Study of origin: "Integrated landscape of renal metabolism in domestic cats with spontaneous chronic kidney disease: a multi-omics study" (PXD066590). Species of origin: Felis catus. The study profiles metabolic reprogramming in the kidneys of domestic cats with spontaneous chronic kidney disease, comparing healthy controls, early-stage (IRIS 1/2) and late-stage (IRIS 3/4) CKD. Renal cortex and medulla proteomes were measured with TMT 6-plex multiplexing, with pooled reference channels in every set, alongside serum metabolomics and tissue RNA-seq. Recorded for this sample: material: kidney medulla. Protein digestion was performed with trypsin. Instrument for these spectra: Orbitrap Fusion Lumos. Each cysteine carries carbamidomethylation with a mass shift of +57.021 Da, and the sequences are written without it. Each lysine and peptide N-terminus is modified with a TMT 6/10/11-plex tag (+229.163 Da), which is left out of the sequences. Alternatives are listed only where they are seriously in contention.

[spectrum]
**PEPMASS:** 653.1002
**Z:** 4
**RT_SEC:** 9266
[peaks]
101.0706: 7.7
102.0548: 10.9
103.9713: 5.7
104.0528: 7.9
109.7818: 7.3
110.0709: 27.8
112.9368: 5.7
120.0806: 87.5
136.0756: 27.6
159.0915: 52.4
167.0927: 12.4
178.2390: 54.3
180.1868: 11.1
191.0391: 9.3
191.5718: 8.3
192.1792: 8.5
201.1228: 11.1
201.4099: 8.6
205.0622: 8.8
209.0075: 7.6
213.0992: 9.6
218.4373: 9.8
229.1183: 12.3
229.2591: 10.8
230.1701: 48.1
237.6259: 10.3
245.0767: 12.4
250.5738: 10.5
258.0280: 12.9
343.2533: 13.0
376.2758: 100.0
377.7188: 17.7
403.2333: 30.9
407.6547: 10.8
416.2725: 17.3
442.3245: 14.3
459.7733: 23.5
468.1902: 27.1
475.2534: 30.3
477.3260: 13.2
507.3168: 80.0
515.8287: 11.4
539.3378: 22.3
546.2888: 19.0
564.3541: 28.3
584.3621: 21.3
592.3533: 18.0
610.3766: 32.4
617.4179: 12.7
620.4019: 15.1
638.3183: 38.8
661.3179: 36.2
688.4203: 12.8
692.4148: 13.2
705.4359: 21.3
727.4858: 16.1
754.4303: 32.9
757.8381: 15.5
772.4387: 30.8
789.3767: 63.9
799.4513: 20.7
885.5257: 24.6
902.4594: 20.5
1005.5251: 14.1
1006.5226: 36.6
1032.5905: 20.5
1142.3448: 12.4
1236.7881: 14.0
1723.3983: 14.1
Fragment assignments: 376.2758 y1, 507.3168 y2, 620.4019 y3, 416.2725 b2, 584.3621 b4, 772.4387 b6, 885.5257 b7, 1032.5905 b8, 754.4303 b6-H2O, 102.0548 E immonium, 104.0528 M immonium, 120.0806 F immonium, 230.1701 tag ion
Putative peptide: VSPATSLFVELDEEENLMK [0.90]
Bonds covered: 8 of 18 | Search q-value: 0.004 | Neutral mass: 2608.372 Da | Order not fixed by the main ion series: V1-S2, P3-A4, T5-S6, V9-N16